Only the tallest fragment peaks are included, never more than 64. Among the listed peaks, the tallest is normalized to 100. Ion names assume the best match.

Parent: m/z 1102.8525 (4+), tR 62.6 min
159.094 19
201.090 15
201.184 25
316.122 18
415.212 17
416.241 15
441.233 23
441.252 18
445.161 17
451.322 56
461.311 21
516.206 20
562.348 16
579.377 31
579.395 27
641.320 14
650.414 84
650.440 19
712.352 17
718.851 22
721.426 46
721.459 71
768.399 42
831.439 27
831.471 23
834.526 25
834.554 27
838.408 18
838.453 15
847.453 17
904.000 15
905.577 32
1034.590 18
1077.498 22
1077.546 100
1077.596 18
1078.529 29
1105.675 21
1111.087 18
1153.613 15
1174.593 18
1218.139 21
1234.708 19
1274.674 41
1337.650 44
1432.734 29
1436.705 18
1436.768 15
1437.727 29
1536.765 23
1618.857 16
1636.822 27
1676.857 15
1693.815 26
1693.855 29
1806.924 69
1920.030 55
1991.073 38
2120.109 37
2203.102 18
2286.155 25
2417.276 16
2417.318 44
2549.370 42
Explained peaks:
- y1 +K(itraq8), 451.322
- y2 +Q, 579.377
- y3 +A, 650.414
- y4 +A, 721.459
- y5 +L, 834.526
- y6 +A, 905.577
- y9 +EAE, 1234.708
- b1 +(itraq8)-R, 461.311
- b5, 831.471
- b5²⁺, 416.241
- b7 +MD, 1077.546
- b8 +P, 1174.593
- b9 +Y, 1337.650
- b10 +V, 1436.705
- b10²⁺, 718.851
- b11²⁺ +V, 768.399
- b12 +T, 1636.822
- b13 +G, 1693.855
- b14 +L, 1806.924
- b15 +L, 1920.030
- b16 +A, 1991.073
- b17 +E, 2120.109
- b18²⁺ +T, 1111.087
- b20²⁺ +TL, 1218.139
- b21²⁺ +L, 1274.674
- y2-NH3, 562.348
- b13-NH3, 1676.857
- b13-H2O²⁺, 838.408
- b18-H2O, 2203.102
- b20-H2O, 2417.276
- int. PTLEAE, 641.320
- imm(W), 159.094
Peptide call: (itraq8)-RPASN(deam)MDPYVVTGLLAETTLLWEPTLEAEALAAQK(itraq8)
Match probability: 95%
PTMs: an iTRAQ 8-plex tag on the N-terminus, deamidation on N5 and an iTRAQ 8-plex tag on K35
Elemental formula: C184[13C]14H319N47[15N]2O61S
Calculated monoisotopic mass: 4407.3497 Da
Backbone bonds with an ion: 23 of 34
Measured neutral mass: 4407.381 Da
Stretches of unproven order: P2-N5, M6-D7, T19-L20, W22-L26, E27-E29

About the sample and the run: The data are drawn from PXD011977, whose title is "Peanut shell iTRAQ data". The sample is from Arachis hypogaea. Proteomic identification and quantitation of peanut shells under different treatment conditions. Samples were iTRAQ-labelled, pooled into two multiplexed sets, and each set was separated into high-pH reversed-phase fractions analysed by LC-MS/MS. Sample details: run type: fraction series; material: shell; extract: high-pH reversed-phase peptide fraction; itraq channels: mixed treatment conditions. The proteins had been digested by trypsin. MS instrument: TripleTOF 5600.